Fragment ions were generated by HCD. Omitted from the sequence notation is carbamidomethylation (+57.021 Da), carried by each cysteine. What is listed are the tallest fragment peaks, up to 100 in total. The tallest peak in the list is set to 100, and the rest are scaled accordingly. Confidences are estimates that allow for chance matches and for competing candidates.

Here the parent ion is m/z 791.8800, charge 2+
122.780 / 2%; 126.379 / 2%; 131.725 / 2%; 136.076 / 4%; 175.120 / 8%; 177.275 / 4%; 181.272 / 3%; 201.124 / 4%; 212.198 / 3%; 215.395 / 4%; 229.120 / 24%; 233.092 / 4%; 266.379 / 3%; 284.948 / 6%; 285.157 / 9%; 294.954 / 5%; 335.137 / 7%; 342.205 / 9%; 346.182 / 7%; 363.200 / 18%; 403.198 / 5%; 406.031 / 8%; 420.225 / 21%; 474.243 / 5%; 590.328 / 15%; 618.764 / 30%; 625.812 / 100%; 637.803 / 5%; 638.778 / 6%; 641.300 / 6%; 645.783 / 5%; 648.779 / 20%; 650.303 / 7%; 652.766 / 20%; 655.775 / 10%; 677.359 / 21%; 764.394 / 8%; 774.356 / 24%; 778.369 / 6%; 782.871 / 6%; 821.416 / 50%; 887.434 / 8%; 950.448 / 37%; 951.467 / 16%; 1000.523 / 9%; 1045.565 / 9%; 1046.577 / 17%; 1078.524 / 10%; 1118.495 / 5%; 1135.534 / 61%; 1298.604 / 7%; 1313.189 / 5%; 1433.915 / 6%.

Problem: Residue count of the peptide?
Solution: Peptide length = 17 residues.

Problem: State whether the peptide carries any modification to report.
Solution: None.

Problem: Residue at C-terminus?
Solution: That is arginine (R).

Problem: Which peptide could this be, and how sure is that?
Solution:
1. GGIGYGQEGSSGAVSTR	0.99

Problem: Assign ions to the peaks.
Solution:
- Y immonium, 136.076
- y1, 175.120
- b4, 285.157
- y3, 363.200
- y6, 590.328
- y7, 677.359
- y8, 764.394
- precursor-H2O 2+, 782.871
- y9, 821.416
- y11, 1078.524
- y12, 1135.534
- y13, 1298.604

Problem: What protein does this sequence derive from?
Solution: Keratin-associated protein 1-1 (KRTAP1-1, Q07627), residues 99 to 115; the same sequence is also encoded elsewhere (other genes: 1).

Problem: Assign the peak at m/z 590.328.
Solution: The ion observed at m/z 590.328 is y6. It represents the last 6 residues (GAVSTR), charge 1+.

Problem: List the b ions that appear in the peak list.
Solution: b4.